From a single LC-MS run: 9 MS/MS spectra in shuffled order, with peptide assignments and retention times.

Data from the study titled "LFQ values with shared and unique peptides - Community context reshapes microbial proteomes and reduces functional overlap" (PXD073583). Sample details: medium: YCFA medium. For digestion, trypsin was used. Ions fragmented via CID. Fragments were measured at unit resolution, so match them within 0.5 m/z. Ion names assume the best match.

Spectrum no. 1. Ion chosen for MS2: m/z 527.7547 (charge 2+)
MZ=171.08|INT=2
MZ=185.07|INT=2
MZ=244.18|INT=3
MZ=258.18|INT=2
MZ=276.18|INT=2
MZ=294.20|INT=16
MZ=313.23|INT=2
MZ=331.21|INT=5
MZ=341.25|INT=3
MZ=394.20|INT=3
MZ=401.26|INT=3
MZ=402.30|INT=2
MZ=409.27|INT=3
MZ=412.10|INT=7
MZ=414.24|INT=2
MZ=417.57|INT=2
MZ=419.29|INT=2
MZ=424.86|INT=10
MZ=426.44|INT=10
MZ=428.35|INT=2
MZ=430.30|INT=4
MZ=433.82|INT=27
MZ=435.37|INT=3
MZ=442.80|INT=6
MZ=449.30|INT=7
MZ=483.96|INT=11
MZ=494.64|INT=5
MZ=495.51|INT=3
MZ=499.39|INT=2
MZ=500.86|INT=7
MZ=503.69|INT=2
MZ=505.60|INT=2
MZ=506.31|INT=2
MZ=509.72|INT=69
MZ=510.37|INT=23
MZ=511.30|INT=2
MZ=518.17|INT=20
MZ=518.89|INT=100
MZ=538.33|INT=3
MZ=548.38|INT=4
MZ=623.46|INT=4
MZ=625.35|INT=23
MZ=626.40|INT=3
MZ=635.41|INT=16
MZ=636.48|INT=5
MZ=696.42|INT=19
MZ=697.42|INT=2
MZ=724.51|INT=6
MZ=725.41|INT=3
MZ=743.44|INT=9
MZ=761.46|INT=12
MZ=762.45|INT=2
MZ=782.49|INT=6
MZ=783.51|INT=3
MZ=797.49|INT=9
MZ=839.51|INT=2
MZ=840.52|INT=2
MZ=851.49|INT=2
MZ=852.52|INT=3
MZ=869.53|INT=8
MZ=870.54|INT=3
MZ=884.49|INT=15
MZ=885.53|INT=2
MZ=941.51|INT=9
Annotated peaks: [(294.20, "y2 +FK"), (409.27, "y3 +D"), (538.33, "y4 +E"), (625.35, "y5 +S"), (313.23, "y5²⁺"), (696.42, "y6 +A"), (797.49, "y7 +T"), (884.49, "y8 +S"), (442.80, "y8²⁺"), (941.51, "y9 +G"), (258.18, "b3 +LGS"), (430.30, "b5 +TA"), (761.46, "b8 +SED"), (433.82, "y8-H2O²⁺"), (341.25, "b4-H2O"), (499.39, "b6-H2O"), (743.44, "b8-H2O"), (331.21, "a4"), (518.89, "precursor-H2O²⁺"), (626.40, "y5 isotope"), (697.42, "y6 isotope"), (762.45, "b8 isotope"), (885.53, "y8 isotope")]
Sequence: LGSTASEDFK (prob. 0.99)
Recorded at 26.3 min

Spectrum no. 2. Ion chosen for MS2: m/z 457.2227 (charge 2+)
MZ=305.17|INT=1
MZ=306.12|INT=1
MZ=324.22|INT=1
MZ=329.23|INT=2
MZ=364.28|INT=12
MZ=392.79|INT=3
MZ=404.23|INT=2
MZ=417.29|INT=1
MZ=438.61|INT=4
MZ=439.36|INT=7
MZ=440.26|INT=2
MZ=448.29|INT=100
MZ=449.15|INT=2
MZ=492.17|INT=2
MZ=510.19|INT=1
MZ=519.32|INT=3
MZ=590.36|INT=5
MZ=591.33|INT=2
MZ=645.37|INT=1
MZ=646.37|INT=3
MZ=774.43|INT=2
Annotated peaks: [(305.17, "y3 +TGK"), (404.23, "y4 +V"), (519.32, "y5 +D"), (590.36, "y6 +A"), (364.28, "y7²⁺ +H"), (392.79, "y8²⁺ +G"), (510.19, "b5"), (492.17, "b5-H2O"), (448.29, "precursor-H2O²⁺")]
Sequence: EGHADVTGK (prob. 0.99)
Recorded at 11.4 min

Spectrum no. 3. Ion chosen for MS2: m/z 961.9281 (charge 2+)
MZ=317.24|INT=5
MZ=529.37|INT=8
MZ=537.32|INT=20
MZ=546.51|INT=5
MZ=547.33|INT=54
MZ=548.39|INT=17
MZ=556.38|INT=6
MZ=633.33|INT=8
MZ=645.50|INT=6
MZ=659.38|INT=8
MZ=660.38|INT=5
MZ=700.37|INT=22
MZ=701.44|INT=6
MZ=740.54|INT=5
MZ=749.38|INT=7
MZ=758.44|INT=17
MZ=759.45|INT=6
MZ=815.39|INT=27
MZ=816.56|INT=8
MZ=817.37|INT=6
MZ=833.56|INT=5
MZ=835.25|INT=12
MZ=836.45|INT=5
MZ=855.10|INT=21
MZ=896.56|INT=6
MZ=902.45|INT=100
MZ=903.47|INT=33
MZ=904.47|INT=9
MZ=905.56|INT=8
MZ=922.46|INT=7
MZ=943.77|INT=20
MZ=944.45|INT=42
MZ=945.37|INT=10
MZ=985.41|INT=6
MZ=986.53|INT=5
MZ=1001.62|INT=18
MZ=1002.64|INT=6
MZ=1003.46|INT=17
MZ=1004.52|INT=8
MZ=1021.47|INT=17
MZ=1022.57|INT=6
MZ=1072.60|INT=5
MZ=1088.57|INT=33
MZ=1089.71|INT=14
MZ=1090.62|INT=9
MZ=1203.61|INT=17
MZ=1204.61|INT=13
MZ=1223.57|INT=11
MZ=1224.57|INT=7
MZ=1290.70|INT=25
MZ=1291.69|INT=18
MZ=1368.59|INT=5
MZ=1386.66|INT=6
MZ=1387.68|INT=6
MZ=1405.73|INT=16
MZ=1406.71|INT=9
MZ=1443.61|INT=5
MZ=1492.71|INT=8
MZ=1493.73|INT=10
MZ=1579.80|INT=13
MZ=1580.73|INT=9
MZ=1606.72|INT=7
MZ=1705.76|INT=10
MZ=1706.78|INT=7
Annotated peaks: [(317.24, "y3 +VAK"), (537.32, "y5 +GY"), (700.37, "y6 +Y"), (815.39, "y7 +D"), (902.45, "y8 +S"), (1001.62, "y9 +V"), (1088.57, "y10 +S"), (1203.61, "y11 +D"), (1290.70, "y12 +S"), (1405.73, "y13 +D"), (1492.71, "y14 +S"), (1579.80, "y15 +S"), (855.10, "y16²⁺ +E"), (633.33, "b6"), (835.25, "b8 +SD"), (922.46, "b9 +S"), (1021.47, "b10 +V"), (1223.57, "b12 +SD"), (1386.66, "b13 +Y"), (1443.61, "b14 +G"), (1606.72, "b15 +Y"), (1705.76, "b16 +V"), (896.56, "y17-H2O²⁺"), (1003.46, "b10-H2O"), (1368.59, "b13-H2O"), (701.44, "y6 isotope"), (816.56, "y7 isotope"), (836.45, "b8 isotope"), (903.47, "y8 isotope"), (1002.64, "y9 isotope"), (1004.52, "b10-H2O isotope"), (1022.57, "b10 isotope"), (1089.71, "y10 isotope"), (1204.61, "y11 isotope"), (1224.57, "b12 isotope"), (1291.69, "y12 isotope"), (1406.71, "y13 isotope"), (1580.73, "y15 isotope"), (1706.78, "b16 isotope")]
Sequence: ITESSDSDSVSDYGYVAK (prob. 0.99)
Recorded at 41.0 min

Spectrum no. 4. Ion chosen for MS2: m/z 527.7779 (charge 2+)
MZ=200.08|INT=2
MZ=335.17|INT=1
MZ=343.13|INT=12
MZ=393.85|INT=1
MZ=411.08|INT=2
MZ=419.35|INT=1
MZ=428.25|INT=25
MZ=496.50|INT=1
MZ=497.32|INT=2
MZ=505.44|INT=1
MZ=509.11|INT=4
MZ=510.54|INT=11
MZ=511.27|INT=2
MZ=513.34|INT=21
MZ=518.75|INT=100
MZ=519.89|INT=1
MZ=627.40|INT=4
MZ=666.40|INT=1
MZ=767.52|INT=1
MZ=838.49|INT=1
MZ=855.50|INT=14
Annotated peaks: [(513.34, "y4"), (627.40, "y5 +N"), (855.50, "y7 +PM"), (428.25, "b4"), (518.75, "precursor-H2O²⁺")]
Sequence: QAPMNPQLR (prob. 0.98)
Recorded at 25.3 min

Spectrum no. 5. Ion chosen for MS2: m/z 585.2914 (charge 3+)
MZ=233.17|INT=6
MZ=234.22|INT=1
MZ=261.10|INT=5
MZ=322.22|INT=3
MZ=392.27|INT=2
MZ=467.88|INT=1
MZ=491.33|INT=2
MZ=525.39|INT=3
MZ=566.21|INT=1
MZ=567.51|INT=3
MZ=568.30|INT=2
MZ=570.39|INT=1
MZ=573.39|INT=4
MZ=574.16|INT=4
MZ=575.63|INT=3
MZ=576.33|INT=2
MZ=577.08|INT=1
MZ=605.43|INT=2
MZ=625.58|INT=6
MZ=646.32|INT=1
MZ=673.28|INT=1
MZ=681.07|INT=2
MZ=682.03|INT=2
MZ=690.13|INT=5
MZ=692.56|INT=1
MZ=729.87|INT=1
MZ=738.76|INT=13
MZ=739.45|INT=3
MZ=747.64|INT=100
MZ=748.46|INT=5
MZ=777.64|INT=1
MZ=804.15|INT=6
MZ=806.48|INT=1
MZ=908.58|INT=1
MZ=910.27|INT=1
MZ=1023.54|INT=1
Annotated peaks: [(392.27, "y4"), (806.48, "y8"), (525.39, "y10²⁺ +DK"), (625.58, "y12²⁺ +SL"), (690.13, "y13²⁺ +E"), (747.64, "y14²⁺ +D"), (804.15, "y15²⁺ +I"), (261.10, "b2 +FI"), (575.63, "b10²⁺"), (682.03, "b12²⁺ +NV"), (233.17, "a2"), (738.76, "y14-H2O²⁺ or y14-NH3²⁺")]
Sequence: FIDESLDKNSNVTSGK (prob. 0.99)
Recorded at 35.4 min

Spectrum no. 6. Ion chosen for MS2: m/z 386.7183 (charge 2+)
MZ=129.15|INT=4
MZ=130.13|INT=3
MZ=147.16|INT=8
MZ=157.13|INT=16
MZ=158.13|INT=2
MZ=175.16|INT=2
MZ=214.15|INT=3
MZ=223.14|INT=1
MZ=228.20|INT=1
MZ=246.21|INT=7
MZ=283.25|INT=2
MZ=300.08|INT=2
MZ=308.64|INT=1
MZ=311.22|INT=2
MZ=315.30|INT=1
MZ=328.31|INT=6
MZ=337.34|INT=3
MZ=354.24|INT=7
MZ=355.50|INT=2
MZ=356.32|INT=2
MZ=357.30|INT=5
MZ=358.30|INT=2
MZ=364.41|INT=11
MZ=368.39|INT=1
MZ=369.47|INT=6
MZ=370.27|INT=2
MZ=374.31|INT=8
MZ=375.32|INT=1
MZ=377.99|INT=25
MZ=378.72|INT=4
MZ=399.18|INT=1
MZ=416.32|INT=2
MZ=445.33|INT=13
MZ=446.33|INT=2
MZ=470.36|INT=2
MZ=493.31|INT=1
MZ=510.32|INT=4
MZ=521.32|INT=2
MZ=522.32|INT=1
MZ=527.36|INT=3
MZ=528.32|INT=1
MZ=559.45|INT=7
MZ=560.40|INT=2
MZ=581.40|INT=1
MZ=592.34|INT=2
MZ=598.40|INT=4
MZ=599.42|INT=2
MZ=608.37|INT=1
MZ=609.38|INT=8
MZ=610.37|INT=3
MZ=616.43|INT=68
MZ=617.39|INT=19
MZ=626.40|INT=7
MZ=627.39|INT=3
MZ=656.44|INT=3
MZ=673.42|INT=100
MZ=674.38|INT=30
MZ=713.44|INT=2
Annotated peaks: [(147.16, "y1 +K"), (246.21, "y2 +V"), (374.31, "y3 +Q"), (445.33, "y4 +A"), (559.45, "y5 +N"), (616.43, "y6 +G"), (673.42, "y7 +G"), (337.34, "y7²⁺"), (157.13, "b2 +VG"), (214.15, "b3 +G"), (328.31, "b4 +N"), (527.36, "b6 +AQ"), (626.40, "b7 +V"), (357.30, "y3-NH3"), (656.44, "y7-NH3"), (510.32, "b6-NH3"), (609.38, "b7-NH3"), (377.99, "precursor-H2O²⁺"), (358.30, "y3-NH3 isotope"), (375.32, "y3 isotope"), (446.33, "y4 isotope"), (528.32, "b6 isotope"), (560.40, "y5 isotope"), (610.37, "b7-NH3 isotope"), (617.39, "y6 isotope"), (627.39, "b7 isotope"), (674.38, "y7 isotope")]
Sequence: VGGNAQVK (prob. 0.99)
Recorded at 11.5 min

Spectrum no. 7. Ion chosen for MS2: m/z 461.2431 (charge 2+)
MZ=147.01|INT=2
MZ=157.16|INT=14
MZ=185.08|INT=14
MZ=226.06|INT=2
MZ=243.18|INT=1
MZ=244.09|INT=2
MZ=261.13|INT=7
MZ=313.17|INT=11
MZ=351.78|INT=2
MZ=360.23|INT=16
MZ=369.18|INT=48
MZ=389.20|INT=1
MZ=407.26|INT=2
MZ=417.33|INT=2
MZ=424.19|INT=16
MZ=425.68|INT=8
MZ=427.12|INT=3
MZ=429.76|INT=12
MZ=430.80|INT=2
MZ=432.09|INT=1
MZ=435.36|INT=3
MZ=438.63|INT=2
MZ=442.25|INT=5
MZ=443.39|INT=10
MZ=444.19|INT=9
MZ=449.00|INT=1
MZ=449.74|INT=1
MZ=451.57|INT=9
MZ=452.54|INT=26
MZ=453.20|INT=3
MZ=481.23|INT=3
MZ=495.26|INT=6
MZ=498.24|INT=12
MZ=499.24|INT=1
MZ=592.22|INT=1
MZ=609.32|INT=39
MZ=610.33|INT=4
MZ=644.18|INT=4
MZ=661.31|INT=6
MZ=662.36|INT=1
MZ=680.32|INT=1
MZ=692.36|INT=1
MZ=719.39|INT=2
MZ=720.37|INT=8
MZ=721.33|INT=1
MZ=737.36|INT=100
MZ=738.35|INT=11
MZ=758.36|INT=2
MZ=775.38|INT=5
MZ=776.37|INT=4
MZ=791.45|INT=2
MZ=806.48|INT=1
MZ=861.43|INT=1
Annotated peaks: [(261.13, "y2 +NK"), (424.19, "y3 +Y"), (495.26, "y4 +A"), (609.32, "y5 +N"), (737.36, "y6 +Q"), (369.18, "y6²⁺"), (425.68, "y7²⁺ +I"), (185.08, "b2 +AI"), (313.17, "b3 +Q"), (427.12, "b4 +N"), (498.24, "b5 +A"), (661.31, "b6 +Y"), (775.38, "b7 +N"), (244.09, "y2-NH3"), (407.26, "y3-NH3"), (719.39, "y6-H2O"), (720.37, "y6-NH3"), (481.23, "b5-NH3"), (644.18, "b6-NH3"), (758.36, "b7-NH3"), (157.16, "a2"), (452.54, "precursor-H2O²⁺"), (499.24, "b5 isotope"), (610.33, "y5 isotope"), (662.36, "b6 isotope"), (721.33, "y6-NH3 isotope"), (738.35, "y6 isotope")]
Sequence: AIQNAYNK (prob. 0.99)
Recorded at 16.7 min

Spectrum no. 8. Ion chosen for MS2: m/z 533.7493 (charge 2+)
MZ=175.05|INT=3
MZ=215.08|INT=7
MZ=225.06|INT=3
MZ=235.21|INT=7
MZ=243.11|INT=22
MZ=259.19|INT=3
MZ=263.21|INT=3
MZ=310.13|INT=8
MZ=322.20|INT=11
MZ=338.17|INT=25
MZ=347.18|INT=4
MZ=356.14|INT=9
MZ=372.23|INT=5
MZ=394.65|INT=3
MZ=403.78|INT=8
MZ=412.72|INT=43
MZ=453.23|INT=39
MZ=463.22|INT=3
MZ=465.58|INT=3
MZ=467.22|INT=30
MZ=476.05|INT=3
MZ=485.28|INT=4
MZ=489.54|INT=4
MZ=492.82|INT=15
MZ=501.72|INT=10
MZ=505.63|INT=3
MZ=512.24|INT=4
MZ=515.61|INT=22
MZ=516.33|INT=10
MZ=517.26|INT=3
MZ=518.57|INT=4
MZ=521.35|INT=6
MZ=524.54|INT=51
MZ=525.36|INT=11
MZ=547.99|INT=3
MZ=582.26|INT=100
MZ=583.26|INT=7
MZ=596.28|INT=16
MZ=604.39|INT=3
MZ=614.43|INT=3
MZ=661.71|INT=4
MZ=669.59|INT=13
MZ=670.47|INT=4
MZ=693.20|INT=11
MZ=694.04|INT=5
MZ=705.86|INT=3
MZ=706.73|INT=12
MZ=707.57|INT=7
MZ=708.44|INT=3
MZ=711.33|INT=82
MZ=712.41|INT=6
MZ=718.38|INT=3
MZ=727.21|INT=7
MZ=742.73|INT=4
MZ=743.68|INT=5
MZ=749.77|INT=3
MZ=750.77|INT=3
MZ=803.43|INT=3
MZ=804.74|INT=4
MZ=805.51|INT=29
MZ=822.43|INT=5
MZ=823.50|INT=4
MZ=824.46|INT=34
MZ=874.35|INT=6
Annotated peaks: [(175.05, "y1 +R"), (322.20, "y2 +M(+15.99)"), (453.23, "y3 +M"), (582.26, "y4 +E"), (711.33, "y5 +E"), (824.46, "y6 +L"), (412.72, "y6²⁺"), (243.11, "b2 +EL"), (485.28, "b4 +LE"), (614.43, "b5 +E"), (693.20, "y5-H2O"), (403.78, "y6-H2O²⁺"), (225.06, "b2-H2O"), (338.17, "b3-H2O"), (467.22, "b4-H2O"), (596.28, "b5-H2O"), (874.35, "b7-H2O"), (215.08, "a2"), (356.14, "y5²⁺ or b3"), (524.54, "precursor-H2O²⁺"), (583.26, "y4 isotope"), (694.04, "y5-H2O isotope"), (712.41, "y5 isotope")]
Sequence: ELLEEMM(+15.99)R (prob. 0.95)
Recorded at 44.7 min

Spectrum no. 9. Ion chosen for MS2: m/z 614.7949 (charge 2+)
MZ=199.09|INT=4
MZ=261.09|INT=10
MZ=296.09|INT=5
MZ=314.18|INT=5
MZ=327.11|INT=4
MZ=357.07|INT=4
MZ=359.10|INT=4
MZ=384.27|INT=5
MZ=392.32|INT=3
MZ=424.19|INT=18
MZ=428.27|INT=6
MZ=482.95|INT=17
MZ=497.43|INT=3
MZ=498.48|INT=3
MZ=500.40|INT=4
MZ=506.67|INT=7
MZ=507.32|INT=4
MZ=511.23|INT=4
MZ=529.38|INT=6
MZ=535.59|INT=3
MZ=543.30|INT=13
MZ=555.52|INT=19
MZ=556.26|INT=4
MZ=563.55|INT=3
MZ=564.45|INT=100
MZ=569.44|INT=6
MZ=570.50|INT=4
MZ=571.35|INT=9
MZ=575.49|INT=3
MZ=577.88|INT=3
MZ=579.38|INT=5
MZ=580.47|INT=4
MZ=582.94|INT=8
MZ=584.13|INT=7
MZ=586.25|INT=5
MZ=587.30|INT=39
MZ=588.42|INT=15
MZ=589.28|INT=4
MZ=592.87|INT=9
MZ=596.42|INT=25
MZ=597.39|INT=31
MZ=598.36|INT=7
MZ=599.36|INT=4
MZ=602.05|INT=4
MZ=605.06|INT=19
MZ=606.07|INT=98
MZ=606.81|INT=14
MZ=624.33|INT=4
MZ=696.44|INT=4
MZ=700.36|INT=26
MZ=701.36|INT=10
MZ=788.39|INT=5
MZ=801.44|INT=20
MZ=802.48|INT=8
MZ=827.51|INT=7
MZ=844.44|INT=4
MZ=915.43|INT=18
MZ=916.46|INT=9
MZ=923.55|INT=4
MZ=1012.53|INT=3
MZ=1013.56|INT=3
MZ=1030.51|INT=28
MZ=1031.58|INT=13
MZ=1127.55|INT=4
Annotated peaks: [(261.09, "y3 +GGK"), (424.19, "y4 +Y"), (587.30, "y5 +Y"), (700.36, "y6 +I"), (801.44, "y7 +T"), (915.43, "y8 +N"), (1030.51, "y9 +D"), (1127.55, "y10 +P"), (564.45, "y10²⁺"), (199.09, "b2 +TP"), (314.18, "b3 +D"), (428.27, "b4 +N"), (1012.53, "y9-H2O"), (296.09, "b3-H2O"), (511.23, "b5-H2O"), (624.33, "b6-H2O"), (788.39, "b7-NH3"), (606.07, "precursor-H2O²⁺"), (588.42, "y5 isotope"), (701.36, "y6 isotope"), (802.48, "y7 isotope"), (916.46, "y8 isotope"), (1031.58, "y9 isotope")]
Sequence: TPDNTIYYGGK (prob. 0.99)
Recorded at 31.9 min